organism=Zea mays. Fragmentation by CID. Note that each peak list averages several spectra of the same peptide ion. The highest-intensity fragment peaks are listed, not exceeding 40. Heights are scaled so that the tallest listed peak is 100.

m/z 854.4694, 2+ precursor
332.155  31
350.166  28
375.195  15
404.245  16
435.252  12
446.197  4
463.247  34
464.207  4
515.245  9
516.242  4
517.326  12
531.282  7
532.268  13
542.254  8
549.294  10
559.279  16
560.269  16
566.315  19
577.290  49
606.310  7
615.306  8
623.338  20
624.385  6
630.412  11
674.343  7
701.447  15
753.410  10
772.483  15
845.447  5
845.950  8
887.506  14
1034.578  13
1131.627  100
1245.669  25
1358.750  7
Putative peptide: TTFLNPFDAALLSAVK [firm]
Modified residues: none | Molecular formula: C80H126N18O23 | Calculated monoisotopic mass: 1706.9243 Da | Explained intensity: 89% | Backbone bonds with an ion: 11 of 15
Peaks accounted for: 332.155 = b3-H2O | 350.166 = b3 | 375.195 = int. FLN | 404.245 = y4 | 435.252 = y9-H2O 2+ | 463.247 = b4 | 517.326 = y5 | 549.294 = a5 | 559.279 = b5-H2O | 560.269 = b5-NH3 | 566.315 = y11 2+ | 577.290 = b5 | 615.306 = int. PFDAAL | 623.338 = y12 2+ | 630.412 = y6 | 674.343 = b6 | 701.447 = y7 | 753.410 = y14 2+ | 772.483 = y8 | 845.447 = precursor-H2O 2+ | 845.950 = precursor-NH3 2+ | 887.506 = y9 | 1034.578 = y10 | 1131.627 = y11 | 1245.669 = y12 | 1358.750 = y13